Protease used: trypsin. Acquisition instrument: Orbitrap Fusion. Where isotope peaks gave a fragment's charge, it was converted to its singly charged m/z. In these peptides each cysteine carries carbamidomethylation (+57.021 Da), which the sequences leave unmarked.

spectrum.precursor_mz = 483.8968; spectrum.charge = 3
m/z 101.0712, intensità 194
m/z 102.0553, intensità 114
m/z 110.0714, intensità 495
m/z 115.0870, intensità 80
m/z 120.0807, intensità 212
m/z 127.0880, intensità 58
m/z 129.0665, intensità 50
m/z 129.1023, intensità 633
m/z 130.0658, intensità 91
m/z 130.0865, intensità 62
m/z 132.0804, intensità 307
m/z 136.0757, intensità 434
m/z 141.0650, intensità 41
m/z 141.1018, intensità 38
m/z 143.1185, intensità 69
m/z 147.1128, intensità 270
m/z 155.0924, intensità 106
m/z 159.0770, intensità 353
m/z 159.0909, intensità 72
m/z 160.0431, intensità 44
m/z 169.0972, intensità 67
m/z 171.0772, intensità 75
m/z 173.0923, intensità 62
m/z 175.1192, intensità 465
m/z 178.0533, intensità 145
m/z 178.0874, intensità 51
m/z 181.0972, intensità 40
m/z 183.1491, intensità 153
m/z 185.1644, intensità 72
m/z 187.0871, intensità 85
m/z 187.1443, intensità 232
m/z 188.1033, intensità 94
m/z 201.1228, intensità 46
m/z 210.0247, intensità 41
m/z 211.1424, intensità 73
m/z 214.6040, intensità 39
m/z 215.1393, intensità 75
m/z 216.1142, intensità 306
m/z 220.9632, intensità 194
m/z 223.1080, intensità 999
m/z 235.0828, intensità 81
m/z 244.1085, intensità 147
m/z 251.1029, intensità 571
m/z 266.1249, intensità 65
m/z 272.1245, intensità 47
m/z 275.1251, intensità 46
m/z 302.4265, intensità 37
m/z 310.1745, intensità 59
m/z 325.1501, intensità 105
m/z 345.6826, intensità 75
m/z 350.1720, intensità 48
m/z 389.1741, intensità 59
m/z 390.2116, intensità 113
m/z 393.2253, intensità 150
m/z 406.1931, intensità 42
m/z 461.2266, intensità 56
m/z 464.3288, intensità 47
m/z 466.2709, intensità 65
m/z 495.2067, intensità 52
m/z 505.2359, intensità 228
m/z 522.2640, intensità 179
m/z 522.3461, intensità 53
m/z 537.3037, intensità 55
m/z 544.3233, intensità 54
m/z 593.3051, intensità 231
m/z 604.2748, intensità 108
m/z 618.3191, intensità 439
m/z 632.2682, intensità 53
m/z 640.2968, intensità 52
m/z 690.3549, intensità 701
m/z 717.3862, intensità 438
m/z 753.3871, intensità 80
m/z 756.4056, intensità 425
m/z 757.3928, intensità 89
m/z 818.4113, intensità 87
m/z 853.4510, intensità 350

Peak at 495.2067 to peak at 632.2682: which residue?
The residue matching the gap of 137.0615 is histidine (H), residue mass 137.0589.

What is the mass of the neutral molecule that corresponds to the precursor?
Take the m/z, subtract 1.00728, multiply what remains by 3, and you get 1448.669 Da.

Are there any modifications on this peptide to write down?
No reportable modification.

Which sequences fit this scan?
GWNHHQPAEAFR (prob. 99%)

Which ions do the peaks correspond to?
101.0712: immonium Q
102.0553: immonium E
110.0714: immonium H
120.0807: immonium F
159.0909: immonium W
175.1192: y1
216.1142: a2
244.1085: b2
272.1245: internal AEA
345.6826: y6 2+
393.2253: y3
495.2067: b4
505.2359: y4-NH3
522.2640: y4
593.3051: y5
604.2748: a5
632.2682: b5
690.3549: y6
818.4113: y7

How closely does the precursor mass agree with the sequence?
The m/z calculates to 483.8972, so the error is -0.8 ppm.

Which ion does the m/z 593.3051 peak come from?
At m/z 593.3051: y5, corresponding to the last 5 residues (AEAFR), charge 1+.